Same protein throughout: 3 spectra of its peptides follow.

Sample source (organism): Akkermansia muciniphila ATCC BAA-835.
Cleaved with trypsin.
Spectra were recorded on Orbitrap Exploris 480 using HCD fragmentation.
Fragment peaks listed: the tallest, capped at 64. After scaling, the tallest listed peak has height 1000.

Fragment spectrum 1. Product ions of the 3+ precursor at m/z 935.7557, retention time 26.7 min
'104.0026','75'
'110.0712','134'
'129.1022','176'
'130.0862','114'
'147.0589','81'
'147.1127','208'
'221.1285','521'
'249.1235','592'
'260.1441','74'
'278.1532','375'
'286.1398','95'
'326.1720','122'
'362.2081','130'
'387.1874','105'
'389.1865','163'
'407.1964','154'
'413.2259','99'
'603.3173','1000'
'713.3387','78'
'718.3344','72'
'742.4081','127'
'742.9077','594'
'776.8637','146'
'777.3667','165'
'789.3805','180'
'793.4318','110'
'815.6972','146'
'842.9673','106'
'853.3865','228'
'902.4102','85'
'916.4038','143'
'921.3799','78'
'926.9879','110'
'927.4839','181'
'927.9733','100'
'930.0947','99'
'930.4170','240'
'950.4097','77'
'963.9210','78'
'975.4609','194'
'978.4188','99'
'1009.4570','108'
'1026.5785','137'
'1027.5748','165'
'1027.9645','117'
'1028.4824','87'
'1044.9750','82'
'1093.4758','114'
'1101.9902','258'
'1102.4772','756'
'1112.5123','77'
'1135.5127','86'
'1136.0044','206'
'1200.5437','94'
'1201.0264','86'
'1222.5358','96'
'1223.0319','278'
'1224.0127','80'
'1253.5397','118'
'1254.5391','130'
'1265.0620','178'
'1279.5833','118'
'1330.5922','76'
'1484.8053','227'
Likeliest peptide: TFIC[Propionamide]SEKEEDAGPTNHWADPVEMK
Assignment confidence: probable
Ions assigned:
603.3173	y5
249.1235	b2
221.1285	a2
278.1532	y2
147.1127	y1
1136.0044	y20++ iso1
975.4609	y8
789.3805	y7
129.1022	y1-H2O
777.3667	y14++ iso1
389.1865	y3-H2O
407.1964	y3
776.8637	y14++
110.0712	Imm-H
362.2081	b3
1254.5391	b10 iso1
326.1720	int(PVE)
1253.5397	b10
130.0862	y1-NH3
1009.4570	b8
387.1874	int(EKE)
1222.5358	y21++
1135.5127	y20++
1112.5123	y9
260.1441	y2-H2O

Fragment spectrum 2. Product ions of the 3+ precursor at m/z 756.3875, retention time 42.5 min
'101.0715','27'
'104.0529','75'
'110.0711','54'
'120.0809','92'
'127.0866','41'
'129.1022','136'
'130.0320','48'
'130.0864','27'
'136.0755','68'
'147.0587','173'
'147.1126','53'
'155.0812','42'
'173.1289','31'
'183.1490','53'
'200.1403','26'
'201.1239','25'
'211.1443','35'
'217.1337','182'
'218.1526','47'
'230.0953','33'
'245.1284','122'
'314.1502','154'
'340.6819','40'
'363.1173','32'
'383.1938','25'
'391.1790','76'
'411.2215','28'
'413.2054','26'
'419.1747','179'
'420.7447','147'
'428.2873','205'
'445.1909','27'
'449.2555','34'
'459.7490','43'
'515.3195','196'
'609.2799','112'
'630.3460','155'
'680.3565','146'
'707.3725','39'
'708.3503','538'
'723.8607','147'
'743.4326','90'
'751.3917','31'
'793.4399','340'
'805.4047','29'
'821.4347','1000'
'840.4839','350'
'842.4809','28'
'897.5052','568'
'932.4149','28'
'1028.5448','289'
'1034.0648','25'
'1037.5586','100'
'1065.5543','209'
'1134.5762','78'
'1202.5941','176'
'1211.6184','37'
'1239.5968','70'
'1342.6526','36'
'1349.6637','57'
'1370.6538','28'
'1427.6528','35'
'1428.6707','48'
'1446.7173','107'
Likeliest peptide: GRTMYVIPFC[Propionamide]MGPLDSPLAK
Assignment confidence: probable
Ions assigned:
821.4347	b7
897.5052	y9
708.3503	b6
840.4839	y8
793.4399	a7
1028.5448	y10
1065.5543	b9
428.2873	y4
515.3195	y5
217.1337	int(PF-CO)
419.1747	int(PFC[Propionamide])
1202.5941	y11
630.3460	y6
420.7447	y8++
723.8607	y13++
680.3565	a6
129.1022	y1-H2O
245.1284	int(PF)
609.2799	b5
1446.7173	y13
1037.5586	a9
120.0809	Imm-F
743.4326	y7
104.0529	Imm-M
1239.5968	b10
136.0755	Imm-Y
1349.6637	y12
147.1126	y1
183.1490	int(IP-CO)
218.1526	y2
459.7490	b8++
155.0812	int(GP)
127.0866	int(GP-CO)
1342.6526	a11
211.1443	int(IP)
1427.6528	b12
449.2555	y9++
363.1173	int(C[Propionamide]MG)
411.2215	b7++
1370.6538	b11
130.0864	y1-NH3
413.2054	int(PLDS)
200.1403	y2-H2O
383.1938	int(GPLD)
201.1239	y2-NH3

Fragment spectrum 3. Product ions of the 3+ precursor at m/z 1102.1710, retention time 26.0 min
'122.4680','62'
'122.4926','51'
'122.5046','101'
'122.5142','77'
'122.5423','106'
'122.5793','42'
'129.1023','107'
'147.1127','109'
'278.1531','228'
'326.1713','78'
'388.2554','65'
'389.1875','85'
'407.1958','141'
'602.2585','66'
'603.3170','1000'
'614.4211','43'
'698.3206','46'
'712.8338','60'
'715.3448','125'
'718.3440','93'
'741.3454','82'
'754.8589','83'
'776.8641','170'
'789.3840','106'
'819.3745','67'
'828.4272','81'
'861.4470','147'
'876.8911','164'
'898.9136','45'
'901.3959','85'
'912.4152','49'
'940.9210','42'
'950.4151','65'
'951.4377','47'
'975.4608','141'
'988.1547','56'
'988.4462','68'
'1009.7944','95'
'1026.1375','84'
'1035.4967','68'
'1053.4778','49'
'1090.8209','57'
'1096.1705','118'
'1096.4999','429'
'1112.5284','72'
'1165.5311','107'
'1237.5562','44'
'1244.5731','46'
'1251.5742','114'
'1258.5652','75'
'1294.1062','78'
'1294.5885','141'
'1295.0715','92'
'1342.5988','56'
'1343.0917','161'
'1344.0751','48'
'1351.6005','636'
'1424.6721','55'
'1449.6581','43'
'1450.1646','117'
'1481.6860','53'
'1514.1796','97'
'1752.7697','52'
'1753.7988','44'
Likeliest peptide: VEDRTFIC[Propionamide]SEKEEDAGPTNHWADPVEMK
Assignment confidence: probable
Ions assigned:
603.3170	y5
1351.6005	b23++
1096.4999	parent-NH3+++
278.1531	y2
776.8641	y14++
876.8911	b14++
1343.0917	b23-NH3++
861.4470	b7
407.1958	y3
975.4608	y8
1096.1705	parent-H2O+++
1450.1646	b25++ iso1
1251.5742	b10
147.1127	y1
1165.5311	b20++
129.1023	y1-H2O
789.3840	y7
1514.1796	b26++
718.3440	y6
389.1875	y3-H2O
1026.1375	y26+++
754.8589	b12++
741.3454	y13++
326.1713	int(PVE)
1258.5652	b21++
1112.5284	y9
1035.4967	b8
819.3745	b13++
712.8338	y12++
1342.5988	b23-H2O++
1424.6721	y12
1481.6860	y13
1752.7697	b14
912.4152	b15++
1344.0751	y23-NH3++
1449.6581	b25++
940.9210	b16++

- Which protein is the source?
  Phosphoenolpyruvate carboxykinase [GTP] (pckG, B2URF0).

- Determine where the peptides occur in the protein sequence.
  VEDRTFICSEKEEDAGPTNHWADPVEMK (71-98), TFICSEKEEDAGPTNHWADPVEMK (75-98), GRTMYVIPFCMGPLDSPLAK (111-130).

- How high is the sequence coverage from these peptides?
  The coverage comes to 48 of 608 residues, or 8%.